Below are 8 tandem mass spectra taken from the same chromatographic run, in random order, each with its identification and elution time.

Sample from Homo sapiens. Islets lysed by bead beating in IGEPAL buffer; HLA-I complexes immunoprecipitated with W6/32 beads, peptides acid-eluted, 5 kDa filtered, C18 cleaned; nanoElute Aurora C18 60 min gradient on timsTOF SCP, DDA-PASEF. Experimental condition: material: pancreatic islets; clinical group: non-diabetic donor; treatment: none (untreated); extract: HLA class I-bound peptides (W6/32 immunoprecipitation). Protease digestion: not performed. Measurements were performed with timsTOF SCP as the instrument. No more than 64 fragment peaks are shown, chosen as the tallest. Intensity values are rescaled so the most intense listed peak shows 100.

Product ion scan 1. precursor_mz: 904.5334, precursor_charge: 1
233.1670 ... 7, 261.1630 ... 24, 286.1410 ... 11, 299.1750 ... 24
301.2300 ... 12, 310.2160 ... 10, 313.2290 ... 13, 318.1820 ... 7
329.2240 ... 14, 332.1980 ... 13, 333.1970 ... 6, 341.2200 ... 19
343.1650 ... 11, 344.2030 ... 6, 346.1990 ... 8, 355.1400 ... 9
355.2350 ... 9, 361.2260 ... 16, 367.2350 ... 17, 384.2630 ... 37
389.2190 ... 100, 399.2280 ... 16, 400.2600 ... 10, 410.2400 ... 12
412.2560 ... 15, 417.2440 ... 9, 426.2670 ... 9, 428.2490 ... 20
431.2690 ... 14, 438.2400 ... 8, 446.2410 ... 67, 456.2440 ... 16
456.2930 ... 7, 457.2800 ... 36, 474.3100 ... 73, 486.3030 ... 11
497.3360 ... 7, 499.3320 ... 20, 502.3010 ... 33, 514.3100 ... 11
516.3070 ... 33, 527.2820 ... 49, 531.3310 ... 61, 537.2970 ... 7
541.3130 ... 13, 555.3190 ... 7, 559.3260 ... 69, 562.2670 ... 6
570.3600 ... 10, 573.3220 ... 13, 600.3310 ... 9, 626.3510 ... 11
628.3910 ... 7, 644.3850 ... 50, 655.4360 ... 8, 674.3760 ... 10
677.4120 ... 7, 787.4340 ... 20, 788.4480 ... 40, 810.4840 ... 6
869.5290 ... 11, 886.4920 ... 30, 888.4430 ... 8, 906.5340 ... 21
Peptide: FLAGIGLDV
Estimated confidence: 99%
Peak labels:
ion	m/z
y3	346.1990
y5	516.3070
y6	573.3220
b2	261.1630
b3	332.1980
b4	389.2190
b5	502.3010
b6	559.3260
b8	787.4340
y6-H2O	555.3190
y7-H2O	626.3510
b6-H2O	541.3130
a2	233.1670
a4	361.2260
a5	474.3100
a6	531.3310
p-H2O	886.4920
int. GLD	286.1410
int. AGIG	299.1750
int. GIGL	341.2200
int. LAGI	355.2350
int. IGLD	399.2280
b3 13C	333.1970
RT: 67.1 min

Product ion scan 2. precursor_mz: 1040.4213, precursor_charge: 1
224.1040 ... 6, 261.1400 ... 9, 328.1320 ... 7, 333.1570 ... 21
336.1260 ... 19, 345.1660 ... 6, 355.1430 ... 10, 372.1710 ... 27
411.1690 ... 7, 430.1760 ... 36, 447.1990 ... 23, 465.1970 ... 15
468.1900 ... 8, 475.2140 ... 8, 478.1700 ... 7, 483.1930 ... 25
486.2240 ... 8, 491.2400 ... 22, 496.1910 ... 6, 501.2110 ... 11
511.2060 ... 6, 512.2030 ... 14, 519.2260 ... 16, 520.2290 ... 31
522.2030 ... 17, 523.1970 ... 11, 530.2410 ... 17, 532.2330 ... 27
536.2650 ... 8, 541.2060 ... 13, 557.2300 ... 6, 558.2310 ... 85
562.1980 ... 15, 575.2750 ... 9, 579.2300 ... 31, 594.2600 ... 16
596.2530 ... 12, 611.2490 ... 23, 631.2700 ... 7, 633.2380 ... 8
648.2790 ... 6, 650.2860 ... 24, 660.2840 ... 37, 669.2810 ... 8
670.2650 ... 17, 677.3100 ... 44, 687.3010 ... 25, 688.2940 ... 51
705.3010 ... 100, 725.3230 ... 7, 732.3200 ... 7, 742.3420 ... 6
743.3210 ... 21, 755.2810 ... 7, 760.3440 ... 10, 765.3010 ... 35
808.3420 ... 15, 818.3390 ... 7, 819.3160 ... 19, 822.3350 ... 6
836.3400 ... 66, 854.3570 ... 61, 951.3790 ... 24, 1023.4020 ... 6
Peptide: GEWGQFMDA
Estimated confidence: 99%
Peak labels:
ion	m/z
y3	336.1260
y4	483.1930
y5	611.2490
y7	854.3570
b4	430.1760
b5	558.2310
b6	705.3010
b7	836.3400
b8	951.3790
b5-NH3	541.2060
b6-H2O	687.3010
b7-H2O	818.3390
b7-NH3	819.3160
a3	345.1660
a5	530.2410
a6	677.3100
a7	808.3420
p-NH3	1023.4020
int. GQF	333.1570
int. WGQ	372.1710
int. EWGQ	501.2110
int. QFMD	522.2030
int. QFMD 13C	523.1970
RT: 53.8 min

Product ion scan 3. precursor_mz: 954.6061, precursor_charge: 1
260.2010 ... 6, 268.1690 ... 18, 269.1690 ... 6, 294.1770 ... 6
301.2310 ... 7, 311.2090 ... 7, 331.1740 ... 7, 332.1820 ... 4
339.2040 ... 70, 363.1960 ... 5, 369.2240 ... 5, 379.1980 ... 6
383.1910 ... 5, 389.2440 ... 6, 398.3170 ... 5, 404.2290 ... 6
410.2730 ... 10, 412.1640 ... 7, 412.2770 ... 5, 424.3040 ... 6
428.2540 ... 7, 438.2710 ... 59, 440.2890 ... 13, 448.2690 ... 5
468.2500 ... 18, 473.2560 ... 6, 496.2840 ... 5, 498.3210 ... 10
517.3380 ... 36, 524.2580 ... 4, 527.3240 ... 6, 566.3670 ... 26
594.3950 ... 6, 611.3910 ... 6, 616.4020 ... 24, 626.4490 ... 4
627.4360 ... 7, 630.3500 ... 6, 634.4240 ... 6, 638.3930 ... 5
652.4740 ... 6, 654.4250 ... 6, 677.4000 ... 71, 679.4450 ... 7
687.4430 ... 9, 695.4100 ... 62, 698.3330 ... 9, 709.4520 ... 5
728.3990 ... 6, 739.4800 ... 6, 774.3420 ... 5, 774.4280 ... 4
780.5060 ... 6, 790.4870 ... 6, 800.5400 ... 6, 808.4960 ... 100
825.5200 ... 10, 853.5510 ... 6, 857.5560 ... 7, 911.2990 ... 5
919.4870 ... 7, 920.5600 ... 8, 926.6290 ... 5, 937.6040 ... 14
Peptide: PGLAVKELK
Estimated confidence: 99%
Peak labels:
ion	m/z
y2	260.2010
y3	389.2440
y4	517.3380
y5	616.4020
y6	687.4430
y7	800.5400
y8	857.5560
b3	268.1690
b4	339.2040
b5	438.2710
b6	566.3670
b7	695.4100
b8	808.4960
b7-H2O	677.4000
b8-H2O	790.4870
a4	311.2090
a5	410.2730
a8	780.5060
int. AVKE	428.2540
b3 13C	269.1690
RT: 48.9 min

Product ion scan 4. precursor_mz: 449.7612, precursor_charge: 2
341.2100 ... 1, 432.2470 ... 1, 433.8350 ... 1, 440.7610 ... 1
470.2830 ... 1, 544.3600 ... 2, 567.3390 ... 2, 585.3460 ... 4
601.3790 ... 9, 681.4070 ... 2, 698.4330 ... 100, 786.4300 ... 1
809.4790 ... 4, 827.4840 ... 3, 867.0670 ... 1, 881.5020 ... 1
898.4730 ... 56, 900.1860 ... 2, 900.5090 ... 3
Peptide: AEPGQRKI
Estimated confidence: 99%
Peak labels:
ion	m/z
y4	544.3600
y5	601.3790
y6	698.4330
y7	827.4840
y6-NH3	681.4070
y6-NH3 2+	341.2100
y7-H2O	809.4790
p-H2O 2+	440.7610
int. GQRK	470.2830
int. PGQRK	567.3390
RT: 9.2 min

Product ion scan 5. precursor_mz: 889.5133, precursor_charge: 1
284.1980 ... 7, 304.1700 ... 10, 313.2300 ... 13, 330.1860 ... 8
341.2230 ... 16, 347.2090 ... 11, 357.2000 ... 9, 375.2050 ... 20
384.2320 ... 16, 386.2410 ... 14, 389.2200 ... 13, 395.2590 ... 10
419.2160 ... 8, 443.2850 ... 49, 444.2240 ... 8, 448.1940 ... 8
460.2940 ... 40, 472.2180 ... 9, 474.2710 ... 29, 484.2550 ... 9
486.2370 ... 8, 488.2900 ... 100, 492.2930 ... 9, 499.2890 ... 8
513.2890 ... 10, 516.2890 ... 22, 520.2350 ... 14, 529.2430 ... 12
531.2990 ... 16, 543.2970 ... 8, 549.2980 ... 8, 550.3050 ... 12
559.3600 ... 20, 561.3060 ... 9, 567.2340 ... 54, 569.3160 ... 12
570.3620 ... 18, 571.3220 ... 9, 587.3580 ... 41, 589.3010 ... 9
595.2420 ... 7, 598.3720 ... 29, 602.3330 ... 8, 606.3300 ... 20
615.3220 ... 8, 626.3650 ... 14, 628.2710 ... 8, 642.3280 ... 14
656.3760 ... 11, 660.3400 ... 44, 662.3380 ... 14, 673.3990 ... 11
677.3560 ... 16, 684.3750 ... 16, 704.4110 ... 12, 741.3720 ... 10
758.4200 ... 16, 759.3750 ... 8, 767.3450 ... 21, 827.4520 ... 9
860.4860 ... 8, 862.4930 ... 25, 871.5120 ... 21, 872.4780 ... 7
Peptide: VLAGFVNGL
Estimated confidence: 99%
Peak labels:
ion	m/z
y5	549.2980
y6	606.3300
y7	677.3560
b3	284.1980
b4	341.2230
b5	488.2900
b6	587.3580
b8	758.4200
y4-H2O	384.2320
y6-NH3	589.3010
y7-NH3	660.3400
b7-NH3	684.3750
a4	313.2300
a5	460.2940
a6	559.3600
p-H2O	871.5120
p-NH3	872.4780
int. GFV	304.1700
int. AGFV	375.2050
int. LAGF	389.2200
RT: 59.6 min

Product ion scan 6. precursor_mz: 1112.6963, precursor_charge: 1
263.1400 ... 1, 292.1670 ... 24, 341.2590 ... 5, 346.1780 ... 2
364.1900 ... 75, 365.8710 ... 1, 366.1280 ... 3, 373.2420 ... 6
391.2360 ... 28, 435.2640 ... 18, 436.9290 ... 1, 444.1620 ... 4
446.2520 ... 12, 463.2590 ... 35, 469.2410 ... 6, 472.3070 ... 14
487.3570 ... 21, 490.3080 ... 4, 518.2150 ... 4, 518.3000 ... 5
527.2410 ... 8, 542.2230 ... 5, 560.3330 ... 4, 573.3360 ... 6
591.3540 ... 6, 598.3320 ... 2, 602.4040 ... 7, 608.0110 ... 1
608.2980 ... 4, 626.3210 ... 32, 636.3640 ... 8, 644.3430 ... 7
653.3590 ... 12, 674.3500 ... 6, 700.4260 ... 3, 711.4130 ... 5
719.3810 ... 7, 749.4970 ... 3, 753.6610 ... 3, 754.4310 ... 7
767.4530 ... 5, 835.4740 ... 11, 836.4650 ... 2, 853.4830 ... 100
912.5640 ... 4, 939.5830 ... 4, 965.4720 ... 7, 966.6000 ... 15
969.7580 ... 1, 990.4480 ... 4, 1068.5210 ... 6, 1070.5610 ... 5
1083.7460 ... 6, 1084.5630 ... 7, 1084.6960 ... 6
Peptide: SIYVYKVLK
Estimated confidence: 90%
Peak labels:
ion	m/z
y4	487.3570
y6	749.4970
y7	912.5640
b3	364.1900
b4	463.2590
b5	626.3210
b6	754.4310
b7	853.4830
b8	966.6000
y3-H2O	341.2590
b5-H2O	608.2980
b7-H2O	835.4740
b7-NH3	836.4650
a4	435.2640
a5	598.3320
int. YV	263.1400
int. YK	292.1670
int. VYK	391.2360
int. VYKV	490.3080
RT: 33.2 min

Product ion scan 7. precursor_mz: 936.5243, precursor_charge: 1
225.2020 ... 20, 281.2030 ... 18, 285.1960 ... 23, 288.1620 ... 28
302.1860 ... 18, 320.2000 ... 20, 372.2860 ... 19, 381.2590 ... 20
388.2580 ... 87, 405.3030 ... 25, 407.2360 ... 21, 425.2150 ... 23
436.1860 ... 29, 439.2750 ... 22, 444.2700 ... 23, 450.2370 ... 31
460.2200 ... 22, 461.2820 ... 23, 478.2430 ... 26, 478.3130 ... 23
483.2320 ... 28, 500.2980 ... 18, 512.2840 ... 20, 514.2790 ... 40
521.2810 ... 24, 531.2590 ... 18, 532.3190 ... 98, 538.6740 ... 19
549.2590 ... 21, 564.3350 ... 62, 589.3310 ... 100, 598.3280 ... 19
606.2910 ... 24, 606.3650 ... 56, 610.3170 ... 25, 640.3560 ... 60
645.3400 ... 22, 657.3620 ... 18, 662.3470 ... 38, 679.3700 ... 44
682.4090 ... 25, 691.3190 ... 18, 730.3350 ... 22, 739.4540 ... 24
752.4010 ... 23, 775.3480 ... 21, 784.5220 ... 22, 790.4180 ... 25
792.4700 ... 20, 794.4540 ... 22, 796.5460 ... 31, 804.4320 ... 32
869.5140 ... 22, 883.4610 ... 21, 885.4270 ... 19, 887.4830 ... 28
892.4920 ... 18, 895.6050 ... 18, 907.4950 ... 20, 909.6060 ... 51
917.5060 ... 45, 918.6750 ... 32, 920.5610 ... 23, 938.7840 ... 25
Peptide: ALYGGSLQK
Estimated confidence: 99%
Peak labels:
ion	m/z
y3	388.2580
y5	532.3190
y6	589.3310
y7	752.4010
b6	549.2590
b7	662.3470
b8	790.4180
b6-H2O	531.2590
a3	320.2000
a6	521.2810
RT: 21.9 min

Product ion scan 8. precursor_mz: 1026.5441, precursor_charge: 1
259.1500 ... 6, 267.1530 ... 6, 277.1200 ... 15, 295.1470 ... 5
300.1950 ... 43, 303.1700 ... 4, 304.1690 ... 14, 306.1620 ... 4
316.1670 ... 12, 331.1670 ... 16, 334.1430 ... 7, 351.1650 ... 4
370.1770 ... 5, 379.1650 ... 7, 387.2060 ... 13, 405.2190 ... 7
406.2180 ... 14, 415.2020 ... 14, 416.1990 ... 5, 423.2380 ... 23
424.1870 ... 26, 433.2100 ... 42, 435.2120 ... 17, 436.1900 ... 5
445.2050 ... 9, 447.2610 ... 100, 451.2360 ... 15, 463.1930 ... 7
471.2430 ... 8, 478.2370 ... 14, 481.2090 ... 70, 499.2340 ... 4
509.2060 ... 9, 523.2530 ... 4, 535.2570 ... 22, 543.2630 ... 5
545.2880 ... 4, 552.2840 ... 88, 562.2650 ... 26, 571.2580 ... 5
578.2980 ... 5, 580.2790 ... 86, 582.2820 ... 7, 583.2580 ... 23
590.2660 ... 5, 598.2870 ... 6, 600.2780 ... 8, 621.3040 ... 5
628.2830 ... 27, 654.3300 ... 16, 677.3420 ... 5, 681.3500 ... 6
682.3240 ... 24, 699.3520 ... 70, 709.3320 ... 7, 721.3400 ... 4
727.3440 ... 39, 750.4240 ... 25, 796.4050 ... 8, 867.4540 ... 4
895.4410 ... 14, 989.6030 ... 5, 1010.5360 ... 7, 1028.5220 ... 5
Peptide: FEFGVFPAI
Estimated confidence: 99%
Peak labels:
ion	m/z
y3	300.1950
y4	447.2610
y7	750.4240
b2	277.1200
b3	424.1870
b4	481.2090
b5	580.2790
b6	727.3440
b8	895.4410
b4-H2O	463.1930
b5-H2O	562.2650
b6-H2O	709.3320
a5	552.2840
a6	699.3520
a8	867.4540
int. FGV	304.1690
int. FPA	316.1670
int. EFG	334.1430
int. EFGV	433.2100
int. FGVF	451.2360
RT: 72.5 min